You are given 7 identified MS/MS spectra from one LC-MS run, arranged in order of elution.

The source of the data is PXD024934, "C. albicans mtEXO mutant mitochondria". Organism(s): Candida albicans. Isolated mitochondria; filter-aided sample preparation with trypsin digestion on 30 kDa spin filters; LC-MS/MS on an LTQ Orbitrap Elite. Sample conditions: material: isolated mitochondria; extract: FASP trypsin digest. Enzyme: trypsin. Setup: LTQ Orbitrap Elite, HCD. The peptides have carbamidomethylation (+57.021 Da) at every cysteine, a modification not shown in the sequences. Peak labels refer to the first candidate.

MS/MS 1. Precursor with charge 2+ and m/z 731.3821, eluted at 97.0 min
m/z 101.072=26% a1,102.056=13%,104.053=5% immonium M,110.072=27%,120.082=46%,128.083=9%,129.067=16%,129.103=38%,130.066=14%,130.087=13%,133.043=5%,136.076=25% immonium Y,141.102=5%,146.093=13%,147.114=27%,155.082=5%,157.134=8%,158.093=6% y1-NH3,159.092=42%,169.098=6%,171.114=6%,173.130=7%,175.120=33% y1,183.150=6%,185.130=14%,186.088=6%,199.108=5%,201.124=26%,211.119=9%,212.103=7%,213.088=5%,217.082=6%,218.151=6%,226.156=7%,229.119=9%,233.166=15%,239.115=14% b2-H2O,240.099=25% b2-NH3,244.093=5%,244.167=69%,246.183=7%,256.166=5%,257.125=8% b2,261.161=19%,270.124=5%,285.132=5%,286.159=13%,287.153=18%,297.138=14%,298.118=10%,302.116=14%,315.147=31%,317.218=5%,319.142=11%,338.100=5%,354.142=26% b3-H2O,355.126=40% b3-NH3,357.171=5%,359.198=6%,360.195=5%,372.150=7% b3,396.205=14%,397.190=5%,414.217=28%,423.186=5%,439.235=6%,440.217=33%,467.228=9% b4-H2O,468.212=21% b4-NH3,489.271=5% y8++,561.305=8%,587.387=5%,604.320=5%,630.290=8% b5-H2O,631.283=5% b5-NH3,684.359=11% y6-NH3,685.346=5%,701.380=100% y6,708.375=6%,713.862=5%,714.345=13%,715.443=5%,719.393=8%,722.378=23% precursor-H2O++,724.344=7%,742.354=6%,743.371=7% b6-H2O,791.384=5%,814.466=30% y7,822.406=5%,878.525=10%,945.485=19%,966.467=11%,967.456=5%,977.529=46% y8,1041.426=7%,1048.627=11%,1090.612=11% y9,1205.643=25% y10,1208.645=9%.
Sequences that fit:
1. QQDIYIPMQGLR (0.99)
PTMs: none
Theoretical neutral mass: 1460.7446 Da
Error: +3.5 ppm
Bond coverage: 6 of 11
Organism: Candida albicans
Observed mass: 1460.750 Da

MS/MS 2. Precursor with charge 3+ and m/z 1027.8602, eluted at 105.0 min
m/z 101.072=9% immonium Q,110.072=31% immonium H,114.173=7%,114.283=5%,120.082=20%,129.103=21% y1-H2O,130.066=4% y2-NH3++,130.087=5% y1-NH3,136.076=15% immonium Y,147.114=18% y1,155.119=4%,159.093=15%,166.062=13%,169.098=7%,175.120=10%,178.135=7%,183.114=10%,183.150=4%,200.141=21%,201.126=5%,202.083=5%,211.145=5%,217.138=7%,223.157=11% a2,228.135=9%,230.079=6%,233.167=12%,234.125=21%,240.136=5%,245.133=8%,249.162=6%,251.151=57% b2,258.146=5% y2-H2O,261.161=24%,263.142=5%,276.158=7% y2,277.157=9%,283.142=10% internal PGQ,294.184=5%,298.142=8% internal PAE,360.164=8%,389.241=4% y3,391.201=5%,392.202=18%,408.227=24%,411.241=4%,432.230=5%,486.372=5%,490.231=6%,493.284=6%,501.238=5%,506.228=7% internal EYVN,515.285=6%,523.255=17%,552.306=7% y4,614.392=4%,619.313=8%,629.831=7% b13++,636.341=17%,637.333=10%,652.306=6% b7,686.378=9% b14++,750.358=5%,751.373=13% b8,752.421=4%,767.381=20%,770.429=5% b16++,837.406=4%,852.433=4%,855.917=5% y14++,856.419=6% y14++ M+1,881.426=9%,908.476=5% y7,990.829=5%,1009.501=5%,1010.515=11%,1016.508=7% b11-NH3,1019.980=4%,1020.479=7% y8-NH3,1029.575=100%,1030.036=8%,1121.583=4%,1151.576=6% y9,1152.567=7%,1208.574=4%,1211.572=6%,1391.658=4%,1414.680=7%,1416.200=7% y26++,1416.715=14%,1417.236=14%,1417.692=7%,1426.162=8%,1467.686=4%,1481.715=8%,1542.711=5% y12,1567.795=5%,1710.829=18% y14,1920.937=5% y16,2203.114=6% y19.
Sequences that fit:
1. LHGGATDVKPGQPLPAEYVNENLEYLEK (0.99)
PTMs: none
Theoretical neutral mass: 3080.5455 Da
Error: +4.3 ppm
Bond coverage: 14 of 27
Organism: Candida albicans
Observed mass: 3080.559 Da

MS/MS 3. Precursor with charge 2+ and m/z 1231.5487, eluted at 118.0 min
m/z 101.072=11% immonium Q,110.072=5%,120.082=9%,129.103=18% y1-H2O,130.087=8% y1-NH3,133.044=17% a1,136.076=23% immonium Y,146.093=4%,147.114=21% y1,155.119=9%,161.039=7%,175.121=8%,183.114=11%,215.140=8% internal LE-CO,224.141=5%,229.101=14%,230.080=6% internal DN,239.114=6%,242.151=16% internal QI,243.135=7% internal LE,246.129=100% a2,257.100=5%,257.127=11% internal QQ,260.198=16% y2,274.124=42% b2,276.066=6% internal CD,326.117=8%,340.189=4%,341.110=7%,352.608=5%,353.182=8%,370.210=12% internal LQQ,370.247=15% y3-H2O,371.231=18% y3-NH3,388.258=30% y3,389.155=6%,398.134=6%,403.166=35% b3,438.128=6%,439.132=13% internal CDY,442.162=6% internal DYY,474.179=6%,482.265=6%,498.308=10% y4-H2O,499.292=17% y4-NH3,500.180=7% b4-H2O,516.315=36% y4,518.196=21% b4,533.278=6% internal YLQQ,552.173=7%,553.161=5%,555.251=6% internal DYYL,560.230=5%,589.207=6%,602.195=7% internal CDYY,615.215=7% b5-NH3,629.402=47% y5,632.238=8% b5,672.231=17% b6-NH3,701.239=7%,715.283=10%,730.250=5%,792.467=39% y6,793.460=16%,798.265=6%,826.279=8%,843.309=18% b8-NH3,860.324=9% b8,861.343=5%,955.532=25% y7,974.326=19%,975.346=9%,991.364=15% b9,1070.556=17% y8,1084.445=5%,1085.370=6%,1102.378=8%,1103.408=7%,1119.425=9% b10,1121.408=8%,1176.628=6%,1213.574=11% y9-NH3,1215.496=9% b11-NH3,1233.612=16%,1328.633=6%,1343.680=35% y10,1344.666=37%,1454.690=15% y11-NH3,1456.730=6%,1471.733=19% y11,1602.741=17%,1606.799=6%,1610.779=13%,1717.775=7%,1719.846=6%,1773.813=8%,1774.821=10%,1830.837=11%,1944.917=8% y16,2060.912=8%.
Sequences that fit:
1. CLEDNGGNMQICDYYLQQLK (0.99)
PTMs: only the fixed ones
Theoretical neutral mass: 2461.0712 Da
Error: +4.7 ppm
Bond coverage: 15 of 19
Organism: Candida albicans
Observed mass: 2461.083 Da

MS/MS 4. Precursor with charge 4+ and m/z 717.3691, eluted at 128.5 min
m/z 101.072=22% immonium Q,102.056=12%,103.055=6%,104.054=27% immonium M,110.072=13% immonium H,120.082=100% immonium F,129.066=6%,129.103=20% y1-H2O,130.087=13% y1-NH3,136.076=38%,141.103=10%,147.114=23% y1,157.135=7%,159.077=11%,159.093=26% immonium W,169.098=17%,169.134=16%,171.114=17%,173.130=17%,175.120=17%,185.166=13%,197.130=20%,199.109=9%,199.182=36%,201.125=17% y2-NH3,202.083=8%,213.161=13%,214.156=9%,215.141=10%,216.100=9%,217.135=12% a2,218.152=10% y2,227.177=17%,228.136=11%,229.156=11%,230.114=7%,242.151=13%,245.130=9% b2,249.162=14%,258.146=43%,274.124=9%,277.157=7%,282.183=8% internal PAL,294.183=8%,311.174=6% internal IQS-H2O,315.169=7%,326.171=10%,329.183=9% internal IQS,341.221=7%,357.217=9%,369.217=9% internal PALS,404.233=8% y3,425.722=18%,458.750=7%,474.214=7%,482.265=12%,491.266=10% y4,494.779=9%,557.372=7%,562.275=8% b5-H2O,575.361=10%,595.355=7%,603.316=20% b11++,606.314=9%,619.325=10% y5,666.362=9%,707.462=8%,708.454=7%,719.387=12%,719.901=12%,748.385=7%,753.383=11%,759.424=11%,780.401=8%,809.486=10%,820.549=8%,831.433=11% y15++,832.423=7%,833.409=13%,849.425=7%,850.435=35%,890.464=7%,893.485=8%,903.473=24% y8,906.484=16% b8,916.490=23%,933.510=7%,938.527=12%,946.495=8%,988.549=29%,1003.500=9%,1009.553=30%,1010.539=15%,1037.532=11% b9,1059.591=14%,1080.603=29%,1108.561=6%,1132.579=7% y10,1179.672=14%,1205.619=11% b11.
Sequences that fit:
1. FPPHTVINMPALSPTMTQGNIQSWAK (0.90)
PTMs: none
Theoretical neutral mass: 2865.4306 Da
Error: +5.8 ppm
Bond coverage: 11 of 25
Organism: Candida albicans
Observed mass: 2865.447 Da

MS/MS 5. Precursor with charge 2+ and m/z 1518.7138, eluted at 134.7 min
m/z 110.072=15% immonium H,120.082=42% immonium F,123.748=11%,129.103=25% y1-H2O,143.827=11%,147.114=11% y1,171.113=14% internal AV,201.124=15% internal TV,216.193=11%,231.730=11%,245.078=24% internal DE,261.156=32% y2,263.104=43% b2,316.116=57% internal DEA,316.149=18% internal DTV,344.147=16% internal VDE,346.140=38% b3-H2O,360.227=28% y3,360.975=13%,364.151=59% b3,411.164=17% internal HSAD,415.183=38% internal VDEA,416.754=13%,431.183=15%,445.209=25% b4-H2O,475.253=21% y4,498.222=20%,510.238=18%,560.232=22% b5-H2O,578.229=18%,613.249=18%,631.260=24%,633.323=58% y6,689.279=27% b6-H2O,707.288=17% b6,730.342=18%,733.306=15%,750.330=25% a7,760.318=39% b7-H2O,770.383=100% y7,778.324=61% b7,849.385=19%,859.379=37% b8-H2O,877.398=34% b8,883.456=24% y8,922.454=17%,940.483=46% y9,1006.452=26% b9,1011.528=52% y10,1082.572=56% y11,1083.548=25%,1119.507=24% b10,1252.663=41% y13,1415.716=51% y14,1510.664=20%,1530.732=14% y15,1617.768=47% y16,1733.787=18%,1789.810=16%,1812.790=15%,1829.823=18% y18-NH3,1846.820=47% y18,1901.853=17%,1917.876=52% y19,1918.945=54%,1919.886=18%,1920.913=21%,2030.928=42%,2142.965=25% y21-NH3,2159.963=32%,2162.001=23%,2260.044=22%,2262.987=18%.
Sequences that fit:
1. FDTVDEAVELANDSDYGLAAGIHSADVNK (0.99)
PTMs: none
Theoretical neutral mass: 3035.3996 Da
Error: +4.4 ppm
Bond coverage: 22 of 28
Organism: Candida albicans
Observed mass: 3035.413 Da

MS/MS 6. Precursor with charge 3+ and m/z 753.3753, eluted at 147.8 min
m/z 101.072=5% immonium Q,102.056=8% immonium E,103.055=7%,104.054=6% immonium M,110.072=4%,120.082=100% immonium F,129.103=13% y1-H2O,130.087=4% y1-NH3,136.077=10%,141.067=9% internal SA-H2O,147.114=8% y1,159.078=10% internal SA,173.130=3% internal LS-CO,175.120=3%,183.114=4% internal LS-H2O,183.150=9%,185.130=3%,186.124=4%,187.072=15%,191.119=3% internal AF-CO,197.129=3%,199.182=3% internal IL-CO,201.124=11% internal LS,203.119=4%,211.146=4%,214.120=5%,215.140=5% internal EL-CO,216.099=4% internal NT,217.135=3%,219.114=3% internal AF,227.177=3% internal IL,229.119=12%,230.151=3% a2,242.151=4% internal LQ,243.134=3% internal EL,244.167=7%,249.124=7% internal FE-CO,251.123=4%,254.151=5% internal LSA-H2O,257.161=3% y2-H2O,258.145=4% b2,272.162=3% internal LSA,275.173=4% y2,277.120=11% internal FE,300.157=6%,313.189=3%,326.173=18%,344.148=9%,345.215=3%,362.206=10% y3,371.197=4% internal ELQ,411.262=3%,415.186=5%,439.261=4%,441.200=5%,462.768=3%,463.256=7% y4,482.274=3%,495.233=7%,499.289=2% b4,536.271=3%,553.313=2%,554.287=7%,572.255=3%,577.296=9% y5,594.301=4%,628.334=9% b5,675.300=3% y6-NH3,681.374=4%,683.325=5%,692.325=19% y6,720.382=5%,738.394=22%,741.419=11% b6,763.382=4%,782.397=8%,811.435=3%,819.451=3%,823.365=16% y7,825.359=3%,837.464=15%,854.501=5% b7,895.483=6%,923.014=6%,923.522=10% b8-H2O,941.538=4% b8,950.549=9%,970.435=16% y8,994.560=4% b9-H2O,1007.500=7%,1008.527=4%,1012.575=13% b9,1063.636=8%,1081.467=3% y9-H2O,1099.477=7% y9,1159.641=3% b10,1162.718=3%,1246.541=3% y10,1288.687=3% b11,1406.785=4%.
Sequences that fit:
1. KELQEILSAFEFMDNTSQK (0.99)
PTMs: none
Theoretical neutral mass: 2257.0936 Da
Error: +4.6 ppm
Bond coverage: 16 of 18
Organism: Candida albicans
Observed mass: 2257.104 Da

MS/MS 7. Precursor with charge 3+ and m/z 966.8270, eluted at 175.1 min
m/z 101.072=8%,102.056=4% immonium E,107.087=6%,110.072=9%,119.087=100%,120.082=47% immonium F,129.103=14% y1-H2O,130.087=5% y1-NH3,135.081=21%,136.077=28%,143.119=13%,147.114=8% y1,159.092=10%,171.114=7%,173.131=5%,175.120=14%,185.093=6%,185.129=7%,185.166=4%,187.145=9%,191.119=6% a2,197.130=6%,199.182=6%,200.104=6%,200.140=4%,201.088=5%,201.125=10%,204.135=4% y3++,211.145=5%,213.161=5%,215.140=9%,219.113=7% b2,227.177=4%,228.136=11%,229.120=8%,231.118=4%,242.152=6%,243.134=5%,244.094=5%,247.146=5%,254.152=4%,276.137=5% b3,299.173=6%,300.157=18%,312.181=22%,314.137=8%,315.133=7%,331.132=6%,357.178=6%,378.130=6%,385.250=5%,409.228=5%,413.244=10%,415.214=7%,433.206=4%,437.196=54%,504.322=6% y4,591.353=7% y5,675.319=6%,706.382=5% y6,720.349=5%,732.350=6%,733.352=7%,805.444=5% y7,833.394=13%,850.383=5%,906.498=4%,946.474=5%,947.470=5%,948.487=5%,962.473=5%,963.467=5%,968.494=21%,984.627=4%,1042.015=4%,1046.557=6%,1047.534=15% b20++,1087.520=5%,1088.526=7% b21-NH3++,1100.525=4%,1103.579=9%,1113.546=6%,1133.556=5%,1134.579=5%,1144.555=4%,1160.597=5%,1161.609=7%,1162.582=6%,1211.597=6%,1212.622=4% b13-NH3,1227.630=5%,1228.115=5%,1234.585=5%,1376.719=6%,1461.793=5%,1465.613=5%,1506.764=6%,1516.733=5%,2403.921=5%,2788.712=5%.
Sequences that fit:
1. FAGAVLDGLAGEKDVIECTFVDSPLFK (0.90)
PTMs: only the fixed ones
Theoretical neutral mass: 2897.4521 Da
Error: +2.4 ppm
Bond coverage: 8 of 26
Organism: Candida albicans
Observed mass: 2897.459 Da